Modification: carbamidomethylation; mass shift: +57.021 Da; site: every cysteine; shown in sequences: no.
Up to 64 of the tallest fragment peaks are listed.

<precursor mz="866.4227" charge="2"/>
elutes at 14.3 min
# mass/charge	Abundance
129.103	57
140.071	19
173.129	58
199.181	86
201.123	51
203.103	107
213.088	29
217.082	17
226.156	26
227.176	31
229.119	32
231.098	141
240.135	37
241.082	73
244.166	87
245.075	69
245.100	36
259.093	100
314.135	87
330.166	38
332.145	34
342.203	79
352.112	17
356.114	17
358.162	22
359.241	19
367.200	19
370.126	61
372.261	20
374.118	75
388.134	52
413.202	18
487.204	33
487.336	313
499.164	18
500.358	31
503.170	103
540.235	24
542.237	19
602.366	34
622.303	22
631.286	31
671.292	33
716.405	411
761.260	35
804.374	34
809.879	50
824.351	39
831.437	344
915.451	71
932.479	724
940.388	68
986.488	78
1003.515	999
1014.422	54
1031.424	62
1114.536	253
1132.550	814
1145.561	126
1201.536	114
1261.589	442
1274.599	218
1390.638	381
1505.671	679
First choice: LLDEEEATDNDLRAK (confidence 99%)
Modified residues: none
Molecular formula: C71H118N20O30
Calculated mass: 1730.8323 Da
Mass error: -0.8 ppm
Share of listed intensity explained: 80%
Neutral mass: 1730.831 Da
Residues the ladder does not order: L12-K15
Marked peaks:
ion	m/z
y1-H2O	129.10
a2	199.18
y2-NH3	201.12
internal-TD	217.08
b2	227.18
internal-LD	229.12
internal-EE-CO	231.10
internal-EE-H2O	241.08
internal-DE	245.08
internal-EE	259.09
b3	342.20
internal-LDE	358.16
internal-EEE-H2O	370.13
internal-DEE	374.12
internal-EEE	388.13
internal-LDEE	487.20
y4	487.34
y5	602.37
y11-H2O 2+	622.30
y6	716.41
y14 2+	809.88
y7	831.44
y8-NH3	915.45
y8	932.48
y9-NH3	986.49
y9	1003.52
y10-H2O	1114.54
y10	1132.55
y11	1261.59
y12	1390.64
y13	1505.67

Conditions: Protease for the digest: trypsin.